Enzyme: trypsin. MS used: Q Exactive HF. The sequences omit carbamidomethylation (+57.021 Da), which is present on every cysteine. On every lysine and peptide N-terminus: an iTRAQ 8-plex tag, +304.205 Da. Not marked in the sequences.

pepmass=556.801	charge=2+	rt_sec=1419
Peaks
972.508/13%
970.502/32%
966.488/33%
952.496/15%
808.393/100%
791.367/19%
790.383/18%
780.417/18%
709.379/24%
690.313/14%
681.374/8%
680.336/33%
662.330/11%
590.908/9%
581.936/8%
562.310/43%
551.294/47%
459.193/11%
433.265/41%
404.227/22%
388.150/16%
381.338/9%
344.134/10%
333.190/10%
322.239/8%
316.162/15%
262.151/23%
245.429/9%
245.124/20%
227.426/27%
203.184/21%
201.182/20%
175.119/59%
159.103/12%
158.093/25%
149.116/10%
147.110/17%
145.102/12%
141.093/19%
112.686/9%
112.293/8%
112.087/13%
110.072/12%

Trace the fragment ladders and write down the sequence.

Given a precursor m/z of 556.801 and a charge of 2+, the neutral mass equals 1111.587 Da.

y series (read from the C-terminus; start 19.018, water plus a proton):
y1 175.119: +156.101 = R
y2 262.151: +87.032 = S
y3 333.190: +71.039 = A
y4 404.227: +71.037 = A
y5 551.294: +147.067 = F
y6 680.336: +129.042 = E
Step from the final y ion to the whole peptide (MH+): 432.26 = Q with the terminal +304.21

b series | from N-terminus | start H+ (1.007):
b1 433.265: +432.258 = Q with the terminal +304.21
b2 562.310: +129.045 = E
b3 709.379: +147.069 = F
b4 780.417: +71.038 = A
Last b -> MH+ - H2O (whole peptide): 314.17 = a gap of unknown composition

It matches QEFAASR, which is 1111.593 Da by calculation.

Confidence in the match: very strong
Peak annotations: 112.087 is imm. R-NH3 | 158.093 is y1-NH3+ | 175.119 is y1+ | 245.124 is y2-NH3+ | 262.151 is y2+ | 316.162 is y3-NH3+ | 333.190 is y3+ | 404.227 is y4+ | 433.265 is b1+ | 551.294 is y5+ | 562.310 is b2+ | 662.330 is y6-H2O+ | 680.336 is y6+ | 681.374 is a3+ | 709.379 is b3+ | 780.417 is b4+